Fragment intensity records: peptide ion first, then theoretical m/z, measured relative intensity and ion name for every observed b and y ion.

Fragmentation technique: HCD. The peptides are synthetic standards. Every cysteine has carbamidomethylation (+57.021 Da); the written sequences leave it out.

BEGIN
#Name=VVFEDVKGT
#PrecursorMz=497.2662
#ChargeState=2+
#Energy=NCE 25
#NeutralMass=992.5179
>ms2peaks
177.087(1.0) = y2
199.144(42.0) = b2
305.182(8.0) = y3
346.213(3.0) = b3
398.198(26.0) = y7^2+
404.250(6.0) = y4
447.732(4.0) = y8^2+
519.277(11.0) = y5
590.282(2.0) = b5
648.320(15.0) = y6
795.388(100.0) = y7
894.457(8.0) = y8
END

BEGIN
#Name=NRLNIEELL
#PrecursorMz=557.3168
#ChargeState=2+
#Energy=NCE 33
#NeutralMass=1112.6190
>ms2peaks
132.102(11.0) = y1
245.186(12.0) = y2
271.151(2.0) = b2
370.706(5.0) = b6^2+
435.227(2.0) = b7^2+
498.278(12.0) = b4
611.362(21.0) = b5
740.405(30.0) = b6
869.448(100.0) = b7
982.532(16.0) = b8
END

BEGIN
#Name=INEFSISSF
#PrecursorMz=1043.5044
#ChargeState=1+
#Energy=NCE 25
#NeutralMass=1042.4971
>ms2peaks
166.086(11.1) = y1
228.134(27.1) = b2
340.150(28.4) = y3
357.177(100.0) = b3
504.245(54.3) = b4
540.266(23.5) = y5
591.277(79.0) = b5
687.335(45.7) = y6
704.361(75.3) = b6
791.393(43.2) = b7
878.425(24.7) = b8
END